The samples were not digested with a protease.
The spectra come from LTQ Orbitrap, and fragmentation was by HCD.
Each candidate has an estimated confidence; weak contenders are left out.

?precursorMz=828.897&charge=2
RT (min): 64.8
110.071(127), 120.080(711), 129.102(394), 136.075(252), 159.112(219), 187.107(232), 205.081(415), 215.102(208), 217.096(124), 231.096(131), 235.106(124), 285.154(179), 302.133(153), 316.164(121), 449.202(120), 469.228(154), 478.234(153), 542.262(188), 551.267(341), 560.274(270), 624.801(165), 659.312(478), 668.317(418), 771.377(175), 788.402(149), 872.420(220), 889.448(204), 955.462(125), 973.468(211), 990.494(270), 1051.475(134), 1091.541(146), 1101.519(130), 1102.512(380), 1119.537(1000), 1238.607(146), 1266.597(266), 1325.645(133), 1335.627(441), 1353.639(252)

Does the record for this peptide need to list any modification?
No modifications to list.

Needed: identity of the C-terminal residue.
Alanine, A.

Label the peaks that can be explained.
205.081  y2
285.154  b3
788.402  b7
889.448  b8
990.494  b9
1119.537  b10
560.274  b10^2
1266.597  b11
1353.639  b12
771.377  b7-NH3
872.420  b8-NH3
973.468  b9-NH3
1101.519  b10-H2O
1102.512  b10-NH3
551.267  b10-H2O^2
624.801  b11-H2O^2
1335.627  b12-H2O
668.317  b12-H2O^2
1091.541  a10
1238.607  a11
1325.645  a12
159.112  int SV-CO
187.107  int SV
215.102  int VD
217.096  int FS-H2O
231.096  int TE
235.106  int FS
302.133  int EAT
449.202  int FSVD
120.080  F immonium

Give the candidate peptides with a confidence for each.
QGVFREATTEFSVDA - very high, 99%

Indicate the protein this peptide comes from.
Filamin-A (FLNA, P21333), residues 1268 to 1282.